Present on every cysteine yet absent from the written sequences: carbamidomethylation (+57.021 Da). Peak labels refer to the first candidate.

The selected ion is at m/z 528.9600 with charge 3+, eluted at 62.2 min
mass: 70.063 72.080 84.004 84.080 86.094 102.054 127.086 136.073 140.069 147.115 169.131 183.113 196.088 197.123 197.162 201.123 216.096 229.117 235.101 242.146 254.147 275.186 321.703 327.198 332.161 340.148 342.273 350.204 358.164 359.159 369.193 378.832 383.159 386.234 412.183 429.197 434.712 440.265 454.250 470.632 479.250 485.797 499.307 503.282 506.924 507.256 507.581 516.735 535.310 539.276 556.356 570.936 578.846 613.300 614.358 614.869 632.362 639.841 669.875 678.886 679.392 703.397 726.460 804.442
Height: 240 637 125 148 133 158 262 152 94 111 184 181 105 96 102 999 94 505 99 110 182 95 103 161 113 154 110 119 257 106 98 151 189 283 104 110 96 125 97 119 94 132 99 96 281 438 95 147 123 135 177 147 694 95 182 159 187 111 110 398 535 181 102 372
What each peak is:
556.356 → y5
726.460 → y7 +AV
578.846 → y11²⁺
614.358 → y12²⁺ +A
678.886 → y13²⁺ +E
229.117 → b2 +DL
358.164 → b3 +E
429.197 → b4 +A
440.265 → y4-NH3
669.875 → y13-H2O²⁺
340.148 → b3-H2O
201.123 → a2
332.161 → int. PAY
70.063 → immonium P
72.080 → immonium V
84.080 → immonium K-NH3
86.094 → immonium L/I
102.054 → immonium E
136.073 → immonium Y
679.392 → y13²⁺ 13C
What it could be:
1. DLEAPAYVAVVGKPR (prob. 90%)
Modifications: none
Chemical formula: C72H117N19O21
Theoretical neutral mass: 1583.8671 Da
Protein: DNA-binding protein (HFX_0278, I3R1A7)
Residues: 97-111
Neutral mass: 1583.858 Da
Stretches of unproven order: D1-L2, P5-V8, A9-V10, V11-R15

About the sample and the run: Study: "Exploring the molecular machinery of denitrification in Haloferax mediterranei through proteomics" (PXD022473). Sampled organism(s): Haloferax mediterranei ATCC 33500. The proteins were cleaved with trypsin. Fragmentation was carried out by CID.